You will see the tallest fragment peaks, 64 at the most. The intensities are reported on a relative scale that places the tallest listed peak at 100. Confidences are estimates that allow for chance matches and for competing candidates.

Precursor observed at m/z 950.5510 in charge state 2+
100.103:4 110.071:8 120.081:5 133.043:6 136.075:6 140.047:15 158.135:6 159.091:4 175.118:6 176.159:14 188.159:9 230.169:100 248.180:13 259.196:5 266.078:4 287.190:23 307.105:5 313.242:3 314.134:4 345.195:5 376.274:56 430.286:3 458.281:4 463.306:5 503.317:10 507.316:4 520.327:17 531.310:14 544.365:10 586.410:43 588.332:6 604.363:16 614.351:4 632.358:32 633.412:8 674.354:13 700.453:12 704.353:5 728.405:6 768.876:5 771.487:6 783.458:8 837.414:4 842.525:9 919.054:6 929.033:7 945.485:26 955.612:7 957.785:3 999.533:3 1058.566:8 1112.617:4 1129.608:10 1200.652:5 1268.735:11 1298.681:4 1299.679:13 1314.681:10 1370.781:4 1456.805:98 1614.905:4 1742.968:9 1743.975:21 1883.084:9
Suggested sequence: [TMT6plex]-GPFTPTDIAANPLK[TMT6plex]
Chance of being right: 99%
Other contenders: none close
Precursor mass error: +0.2 ppm; Backbone bonds with an ion: 9 of 13; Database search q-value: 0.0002; Protein match: Uncharacterized protein (NEMVEDRAFT_v1g207979, A7S7H1); Species: Nematostella vectensis; Order not fixed by the main ion series: P2-F3, P5-D7, P12-L13
Ion assignments:
100.103 4 n/a
110.071 8 n/a
120.081 5 imm F
133.043 6 n/a
136.075 6 n/a
140.047 15 n/a
158.135 6 n/a
159.091 4 n/a
175.118 6 n/a
176.159 14 n/a
188.159 9 n/a
230.169 100 cleaved tag
248.180 13 n/a
259.196 5 a1+
266.078 4 n/a
287.190 23 b1+
307.105 5 n/a
313.242 3 n/a
314.134 4 PTD internal
345.195 5 n/a
376.274 56 y1+
430.286 3 n/a
458.281 4 n/a
463.306 5 n/a
503.317 10 a3+
507.316 4 n/a
520.327 17 n/a
531.310 14 b3+
544.365 10 n/a
586.410 43 y3+
588.332 6 n/a
604.363 16 a4+
614.351 4 b4-H2O+
632.358 32 b4+
633.412 8 n/a
674.354 13 n/a
700.453 12 y4+
704.353 5 n/a
728.405 6 n/a
768.876 5 n/a
771.487 6 y5+
783.458 8 n/a
837.414 4 n/a
842.525 9 y6+
919.054 6 n/a
929.033 7 n/a
945.485 26 b7+
955.612 7 y7+
957.785 3 n/a
999.533 3 n/a
1058.566 8 b8+
1112.617 4 n/a
1129.608 10 b9+
1200.652 5 n/a
1268.735 11 y10+
1298.681 4 n/a
1299.679 13 n/a
1314.681 10 b11+
1370.781 4 n/a
1456.805 98 n/a
1614.905 4 n/a
1742.968 9 n/a
1743.975 21 n/a
1883.084 9 n/a

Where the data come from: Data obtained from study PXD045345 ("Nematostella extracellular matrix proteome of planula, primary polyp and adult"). Species sampled: Nematostella vectensis. Experimental condition: material: decellularized mesoglea (extracellular matrix). Cleaved with trypsin. These spectra were measured on Q Exactive.